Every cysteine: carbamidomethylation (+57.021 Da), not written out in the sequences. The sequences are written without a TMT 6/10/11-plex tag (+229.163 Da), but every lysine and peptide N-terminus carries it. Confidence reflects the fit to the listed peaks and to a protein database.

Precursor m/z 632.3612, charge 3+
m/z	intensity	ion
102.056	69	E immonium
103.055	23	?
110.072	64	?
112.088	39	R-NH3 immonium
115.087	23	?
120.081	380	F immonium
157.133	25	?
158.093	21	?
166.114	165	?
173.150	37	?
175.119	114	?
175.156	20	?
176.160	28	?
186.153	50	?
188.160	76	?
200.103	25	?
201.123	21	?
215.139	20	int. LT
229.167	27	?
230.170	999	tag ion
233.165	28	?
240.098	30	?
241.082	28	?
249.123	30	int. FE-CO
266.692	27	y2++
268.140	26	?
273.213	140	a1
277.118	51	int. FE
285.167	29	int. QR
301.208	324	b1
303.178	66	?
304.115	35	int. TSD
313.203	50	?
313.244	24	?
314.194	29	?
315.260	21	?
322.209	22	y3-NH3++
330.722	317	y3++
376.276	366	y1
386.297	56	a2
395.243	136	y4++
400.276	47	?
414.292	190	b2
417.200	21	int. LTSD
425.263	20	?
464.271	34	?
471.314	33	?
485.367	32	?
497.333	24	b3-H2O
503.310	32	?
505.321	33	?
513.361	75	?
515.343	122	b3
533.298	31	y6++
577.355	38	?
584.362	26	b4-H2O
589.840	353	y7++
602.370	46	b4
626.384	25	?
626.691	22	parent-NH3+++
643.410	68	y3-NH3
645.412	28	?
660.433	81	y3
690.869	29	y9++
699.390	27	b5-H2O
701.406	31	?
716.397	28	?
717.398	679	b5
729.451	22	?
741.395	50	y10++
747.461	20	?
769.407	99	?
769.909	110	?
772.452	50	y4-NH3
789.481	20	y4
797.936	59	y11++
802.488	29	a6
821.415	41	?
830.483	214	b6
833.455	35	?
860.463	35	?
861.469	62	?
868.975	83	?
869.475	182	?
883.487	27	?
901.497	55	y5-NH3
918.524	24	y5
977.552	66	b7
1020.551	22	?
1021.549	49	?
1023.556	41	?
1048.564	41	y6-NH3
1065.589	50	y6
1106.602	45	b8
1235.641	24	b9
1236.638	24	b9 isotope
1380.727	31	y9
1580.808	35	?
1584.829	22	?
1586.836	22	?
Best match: ALTSDIFEEQRK (99%)
Modifications: only the fixed ones
Bond coverage: 11 of 11
Observed mass: 1894.062 Da

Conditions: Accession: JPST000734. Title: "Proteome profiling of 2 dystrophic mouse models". Organism of origin: Mus musculus. Experimental condition: strain: C57BL/6 background; material: tibialis anterior muscle; health: mixed: healthy and Duchenne muscular dystrophy models; time: 16 weeks of age; multiplexed genotypes: wild type, mdx, mdx52 (3 mice each); fraction: IEF fraction 63. Peptides were generated by digestion with trypsin. Data were collected with HCD fragmentation on Q Exactive.